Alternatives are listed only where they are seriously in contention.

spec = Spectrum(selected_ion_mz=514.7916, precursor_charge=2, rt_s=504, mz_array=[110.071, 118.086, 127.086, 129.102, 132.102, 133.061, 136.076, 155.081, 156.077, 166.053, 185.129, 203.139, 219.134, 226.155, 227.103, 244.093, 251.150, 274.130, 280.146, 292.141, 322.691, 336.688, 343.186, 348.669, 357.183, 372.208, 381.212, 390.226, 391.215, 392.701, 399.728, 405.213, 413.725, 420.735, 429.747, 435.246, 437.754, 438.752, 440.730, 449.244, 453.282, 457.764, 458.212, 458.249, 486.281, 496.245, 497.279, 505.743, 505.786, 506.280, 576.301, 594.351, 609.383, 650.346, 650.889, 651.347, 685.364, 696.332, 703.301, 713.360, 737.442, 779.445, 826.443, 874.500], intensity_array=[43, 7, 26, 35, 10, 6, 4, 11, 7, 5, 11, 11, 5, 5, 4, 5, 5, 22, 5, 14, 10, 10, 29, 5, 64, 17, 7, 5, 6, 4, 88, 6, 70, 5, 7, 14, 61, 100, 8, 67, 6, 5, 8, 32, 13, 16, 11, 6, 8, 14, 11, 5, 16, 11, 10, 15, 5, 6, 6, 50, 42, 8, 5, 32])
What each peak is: 132.102 is y1 +L, 203.139 is y2 +A, 453.282 is y4 +HI, 609.383 is y5 +R, 737.442 is y6 +Q, 874.500 is y7 +H, 437.754 is y7++, 486.281 is y8++ +P, 155.081 is b2 +GP, 292.141 is b3 +H, 576.301 is b5 +QR, 713.360 is b6 +H, 357.183 is b6++, 826.443 is b7 +I, 413.725 is b7++, 449.244 is b8++ +A, 185.129 is y2-H2O, 274.130 is b3-H2O, 696.332 is b6-NH3, 348.669 is b6-NH3++, 405.213 is b7-NH3++, 440.730 is b8-NH3++, 127.086 is a2, 685.364 is a6, 505.786 is p-H2O++, 506.280 is p-NH3++, 251.150 is internal HI, 110.071 is imm. H
Sequence: GPHQRHIAL
Match probability: 0.99
Other candidates: n/a
Modified residues: none | Molecular formula: C45H73N17O11 | Theoretical neutral mass: 1027.5675 Da | Matched intensity: 55% | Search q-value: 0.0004 | From protein: DNA-directed RNA polymerase I subunit RPA43 (POLR1F, Q3B726) | Neutral mass: 1027.569 Da | Residues the ladder does not order: none

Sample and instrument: The sample was obtained from Homo sapiens. Sample preparation did not include digestion with a protease. MS2 spectra: HCD, acquired on Q Exactive.